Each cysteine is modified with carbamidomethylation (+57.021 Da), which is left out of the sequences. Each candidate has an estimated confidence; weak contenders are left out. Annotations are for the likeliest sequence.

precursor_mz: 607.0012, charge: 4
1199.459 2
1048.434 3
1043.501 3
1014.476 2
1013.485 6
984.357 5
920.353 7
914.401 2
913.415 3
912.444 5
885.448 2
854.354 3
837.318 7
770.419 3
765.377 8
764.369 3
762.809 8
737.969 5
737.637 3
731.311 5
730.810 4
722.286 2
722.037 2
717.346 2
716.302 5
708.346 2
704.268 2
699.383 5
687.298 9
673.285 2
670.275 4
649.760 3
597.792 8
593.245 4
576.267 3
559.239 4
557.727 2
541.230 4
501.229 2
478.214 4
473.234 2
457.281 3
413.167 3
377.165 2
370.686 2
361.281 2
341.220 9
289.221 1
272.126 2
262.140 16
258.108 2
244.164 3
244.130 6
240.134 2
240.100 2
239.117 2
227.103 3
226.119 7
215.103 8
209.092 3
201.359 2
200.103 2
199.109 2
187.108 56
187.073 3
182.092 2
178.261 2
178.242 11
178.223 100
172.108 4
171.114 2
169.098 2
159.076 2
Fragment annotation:
mz,ion
262.140,y2+
377.165,y3+
478.214,y4+
593.245,y5+
722.286,y6+
837.318,y7+
984.357,y8+
649.760,y11++
762.809,y13++
737.637,y19+++
215.103,b2+
272.126,b3+
704.268,y6-H2O+
920.353,y8-CH4SO+
730.810,y13-CH4SO++
187.108,a2+
244.130,a3+
413.167,internal PEAD
501.229,internal DKEQ
731.311,y13-CH4SO++ M+1
737.969,y19+++ M+1
Leading candidate: DVGEDKEQPEADKM[Oxidation]DEDTDDK
Confidence: secure
Modifications: oxidation on M14
Formula: C95H149N25O47S
Theoretical neutral mass: 2423.9758 Da
Mass error: -0.1 ppm
Explained intensity: 36%
Backbone bonds with an ion: 11 of 20
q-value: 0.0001
Precursor neutral mass: 2423.976 Da
Residues whose order the peaks leave open: D1-V2, E4-Q8, P9-E10, A11-K13, D20-K21

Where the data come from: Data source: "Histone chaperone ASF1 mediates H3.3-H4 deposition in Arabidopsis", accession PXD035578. organism=Arabidopsis thaliana. Recorded for this sample: strain: Col-0; method: IP-MS, 140 min gradient, Orbitrap. The enzyme used for digestion was trypsin. The data were collected using HCD fragmentation.